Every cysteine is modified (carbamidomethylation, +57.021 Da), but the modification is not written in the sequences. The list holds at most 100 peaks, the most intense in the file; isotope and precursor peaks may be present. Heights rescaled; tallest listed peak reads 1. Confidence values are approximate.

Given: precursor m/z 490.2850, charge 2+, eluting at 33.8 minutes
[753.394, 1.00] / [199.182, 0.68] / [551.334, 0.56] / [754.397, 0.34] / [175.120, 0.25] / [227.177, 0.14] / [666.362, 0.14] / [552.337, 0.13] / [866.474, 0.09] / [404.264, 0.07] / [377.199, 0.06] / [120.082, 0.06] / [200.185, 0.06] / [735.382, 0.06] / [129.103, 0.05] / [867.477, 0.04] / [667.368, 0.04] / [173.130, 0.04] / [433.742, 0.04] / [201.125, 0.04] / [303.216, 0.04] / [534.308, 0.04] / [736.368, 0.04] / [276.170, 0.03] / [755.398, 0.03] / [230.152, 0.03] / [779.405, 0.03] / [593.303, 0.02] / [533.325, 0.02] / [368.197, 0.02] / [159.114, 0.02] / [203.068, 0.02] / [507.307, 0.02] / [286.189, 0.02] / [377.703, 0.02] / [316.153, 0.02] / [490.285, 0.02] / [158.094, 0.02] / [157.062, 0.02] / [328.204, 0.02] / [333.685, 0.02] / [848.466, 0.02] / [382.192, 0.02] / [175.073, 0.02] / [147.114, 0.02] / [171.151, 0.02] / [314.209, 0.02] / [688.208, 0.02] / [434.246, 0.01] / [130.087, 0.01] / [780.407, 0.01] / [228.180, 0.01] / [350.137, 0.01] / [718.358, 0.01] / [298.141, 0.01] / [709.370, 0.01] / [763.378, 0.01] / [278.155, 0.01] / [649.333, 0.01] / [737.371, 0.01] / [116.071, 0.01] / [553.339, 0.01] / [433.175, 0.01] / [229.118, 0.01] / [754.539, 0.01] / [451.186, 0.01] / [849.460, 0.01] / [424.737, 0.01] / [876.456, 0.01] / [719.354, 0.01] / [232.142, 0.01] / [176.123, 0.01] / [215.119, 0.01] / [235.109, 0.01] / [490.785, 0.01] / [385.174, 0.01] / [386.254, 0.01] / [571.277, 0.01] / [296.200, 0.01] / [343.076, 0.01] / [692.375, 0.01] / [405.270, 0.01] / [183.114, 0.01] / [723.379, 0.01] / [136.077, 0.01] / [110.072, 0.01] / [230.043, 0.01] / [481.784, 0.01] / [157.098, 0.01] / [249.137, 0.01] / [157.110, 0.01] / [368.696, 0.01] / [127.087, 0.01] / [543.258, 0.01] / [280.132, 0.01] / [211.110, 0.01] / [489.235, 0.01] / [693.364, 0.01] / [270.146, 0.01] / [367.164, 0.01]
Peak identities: y1+ +R at 175.120, y2+ +K at 303.216, y3+ +T at 404.264, y4+ +F at 551.334, y4++ at 276.170, y5+ +D at 666.362, y5++ at 333.685, y6+ +S at 753.394, y6++ at 377.199, y7+ +L at 866.474, y7++ at 433.742, b2+ +LL at 227.177, b3+ +S at 314.209, y1-H2O+ at 157.110, y1-NH3+ at 158.094, y2-NH3+ at 286.189, y3-H2O+ at 386.254, y4-H2O+ at 533.325, y4-NH3+ at 534.308, y5-NH3+ at 649.333, y6-H2O+ at 735.382, y6-NH3+ at 736.368, y6-H2O++ at 368.197, y7-H2O+ at 848.466, y7-NH3+ at 849.460, y7-H2O++ at 424.737, b3-H2O+ at 296.200, a2+ at 199.182, p++ at 490.285, int(LS-CO) at 173.130, int(SD-CO) at 175.073, int(LS-H2O) at 183.114, int(LS) at 201.125, int(SD) at 203.068, int(TK) at 230.152, int(LSD-H2O) at 298.141, int(LSD) at 316.153, int(SDF) at 350.137, int(SDFT) at 451.186, immonium F at 120.082, y1+ isotope at 176.123, a2+ isotope at 200.185, b2+ isotope at 228.180, y6-H2O++ isotope at 368.696, y6++ isotope at 377.703, y3+ isotope at 405.270, y7++ isotope at 434.246, p++ isotope at 490.785, y4+ isotope at 552.337, y4+ 2nd isotope at 553.339, y5+ isotope at 667.368, y6-NH3+ isotope at 737.371, y6+ isotope at 754.397, y6+ 2nd isotope at 755.398, y7+ isotope at 867.477
Sequence: LLSDFTKR (confidence 99%)
Modifications: none
Monoisotopic mass: 978.5498 Da
Mass error: +5.7 ppm
Bond coverage: 7 of 7
From protein: Acetyl-coenzyme A thioesterase (ACOT12, Q8WYK0)
Location: 406-413
Species: Homo sapiens

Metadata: Sample organism: Homo sapiens. Proteolytic enzyme: trypsin. Frag. method: HCD.